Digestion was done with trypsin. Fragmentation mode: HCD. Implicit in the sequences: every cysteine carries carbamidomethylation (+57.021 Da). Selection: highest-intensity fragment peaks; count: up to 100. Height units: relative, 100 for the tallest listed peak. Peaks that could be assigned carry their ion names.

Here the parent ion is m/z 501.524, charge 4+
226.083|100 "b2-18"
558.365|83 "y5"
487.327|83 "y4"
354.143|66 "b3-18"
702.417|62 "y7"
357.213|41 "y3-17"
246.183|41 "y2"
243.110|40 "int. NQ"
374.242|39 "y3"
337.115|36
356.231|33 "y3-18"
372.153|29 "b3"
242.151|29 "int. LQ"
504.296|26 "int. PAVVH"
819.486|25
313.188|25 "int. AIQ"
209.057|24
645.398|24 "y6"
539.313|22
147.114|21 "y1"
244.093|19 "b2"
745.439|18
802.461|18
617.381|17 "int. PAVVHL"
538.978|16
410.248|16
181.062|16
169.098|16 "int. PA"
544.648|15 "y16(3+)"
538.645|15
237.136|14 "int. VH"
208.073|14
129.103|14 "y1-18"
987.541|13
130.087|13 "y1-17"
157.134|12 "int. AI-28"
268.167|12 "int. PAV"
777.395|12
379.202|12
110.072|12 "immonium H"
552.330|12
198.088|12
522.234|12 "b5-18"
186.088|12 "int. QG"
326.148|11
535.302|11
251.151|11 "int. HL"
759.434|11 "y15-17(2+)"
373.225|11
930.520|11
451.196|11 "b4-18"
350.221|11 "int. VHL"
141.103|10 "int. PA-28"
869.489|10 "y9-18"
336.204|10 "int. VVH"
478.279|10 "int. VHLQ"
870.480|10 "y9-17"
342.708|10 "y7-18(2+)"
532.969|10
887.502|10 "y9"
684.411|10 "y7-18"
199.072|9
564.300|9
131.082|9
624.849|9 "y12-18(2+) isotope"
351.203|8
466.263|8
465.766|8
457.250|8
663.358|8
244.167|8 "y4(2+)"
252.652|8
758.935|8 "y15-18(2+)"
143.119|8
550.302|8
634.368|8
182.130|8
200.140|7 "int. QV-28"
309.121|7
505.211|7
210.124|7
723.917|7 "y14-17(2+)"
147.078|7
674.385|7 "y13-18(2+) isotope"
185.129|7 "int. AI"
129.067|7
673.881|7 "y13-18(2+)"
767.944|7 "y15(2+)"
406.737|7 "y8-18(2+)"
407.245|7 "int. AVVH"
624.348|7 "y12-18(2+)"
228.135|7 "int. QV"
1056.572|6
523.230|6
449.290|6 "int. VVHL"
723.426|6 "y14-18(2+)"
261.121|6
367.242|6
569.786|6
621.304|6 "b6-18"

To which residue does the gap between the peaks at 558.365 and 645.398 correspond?
The residue matching the gap of 87.033 is serine (S), residue mass 87.032.

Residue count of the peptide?
Residues: 19.

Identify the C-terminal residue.
Lysine, symbol K.

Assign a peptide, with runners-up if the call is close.
ENQPAVVHLQGQGSAIQVK, probability 99%

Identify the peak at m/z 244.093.
The ion b2 accounts for m/z 244.093: the first 2 residues (EN), charge 1+.

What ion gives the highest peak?
m/z 226.083 is identified as b2-18, representing the first 2 residues (EN), charge 1+ after loss of water.

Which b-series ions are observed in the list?
b2 and b3.